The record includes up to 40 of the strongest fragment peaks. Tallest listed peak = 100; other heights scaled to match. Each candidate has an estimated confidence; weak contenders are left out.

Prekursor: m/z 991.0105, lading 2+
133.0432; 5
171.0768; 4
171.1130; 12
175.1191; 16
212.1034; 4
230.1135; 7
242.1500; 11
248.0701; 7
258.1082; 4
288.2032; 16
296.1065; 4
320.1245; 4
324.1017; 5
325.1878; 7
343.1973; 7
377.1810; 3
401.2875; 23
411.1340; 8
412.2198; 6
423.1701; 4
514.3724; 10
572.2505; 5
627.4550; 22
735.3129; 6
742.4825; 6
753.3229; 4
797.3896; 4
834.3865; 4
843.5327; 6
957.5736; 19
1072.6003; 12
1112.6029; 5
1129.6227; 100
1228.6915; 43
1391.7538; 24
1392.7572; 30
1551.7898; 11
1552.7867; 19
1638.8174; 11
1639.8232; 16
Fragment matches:
* 133.0432 = imm C(cam)
* 171.1130 = b2
* 175.1191 = y1
* 212.1034 = GAT-H2O internal
* 230.1135 = GAT internal
* 242.1500 = b3
* 248.0701 = SC[+57.0215] internal
* 288.2032 = y2
* 296.1065 = C[+57.0215]Y-CO internal
* 324.1017 = C[+57.0215]Y internal
* 325.1878 = b4-H2O
* 343.1973 = b4
* 401.2875 = y3
* 411.1340 = SC[+57.0215]Y internal
* 412.2198 = b5-H2O
* 423.1701 = C[+57.0215]YV internal
* 514.3724 = y4
* 572.2505 = b6-H2O
* 627.4550 = y5
* 735.3129 = b7-H2O
* 742.4825 = y6
* 753.3229 = b7
* 834.3865 = b8-H2O
* 843.5327 = y7
* 957.5736 = y8
* 1072.6003 = y9
* 1112.6029 = y10-NH3
* 1129.6227 = y10
* 1228.6915 = y11
* 1391.7538 = y12
* 1392.7572 = y12 iso1
* 1551.7898 = y13
* 1552.7867 = y13 iso1
* 1638.8174 = y14
* 1639.8232 = y14 iso1
Likeliest peptide: LGATSC[+57.0215]YVGDNTDLIILR
Confidence in the match: 99%
Mods: carbamidomethylation on C6
Calculated monoisotopic mass: 1979.9986 Da
Precursor mass error: +3.9 ppm
Bond coverage: 16 of 17
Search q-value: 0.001
Observed mass: 1980.006 Da

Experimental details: Taxonomy: Homo sapiens. The proteins were cleaved with trypsin. Peptides were fragmented with HCD and the spectra were recorded on Q Exactive.